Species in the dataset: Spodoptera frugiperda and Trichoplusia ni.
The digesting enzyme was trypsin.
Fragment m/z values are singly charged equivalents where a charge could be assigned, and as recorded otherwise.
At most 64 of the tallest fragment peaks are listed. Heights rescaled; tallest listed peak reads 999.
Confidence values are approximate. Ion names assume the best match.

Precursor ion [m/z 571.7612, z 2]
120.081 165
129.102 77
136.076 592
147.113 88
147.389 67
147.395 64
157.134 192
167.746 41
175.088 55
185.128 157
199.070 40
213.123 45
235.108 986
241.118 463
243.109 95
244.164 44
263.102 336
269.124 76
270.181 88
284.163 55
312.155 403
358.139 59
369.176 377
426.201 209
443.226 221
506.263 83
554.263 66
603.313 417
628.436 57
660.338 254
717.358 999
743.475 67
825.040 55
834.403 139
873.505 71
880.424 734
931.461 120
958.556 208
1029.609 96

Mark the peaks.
[(120.081, "immonium F"), (129.102, "y1-H2O"), (136.076, "immonium Y"), (147.113, "y1"), (235.108, "a2"), (263.102, "b2"), (506.263, "y4"), (603.313, "y5"), (660.338, "y6"), (717.358, "y7"), (880.424, "y8")]

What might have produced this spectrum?
DFYGGPPFDK
Reliability: near certain, 99%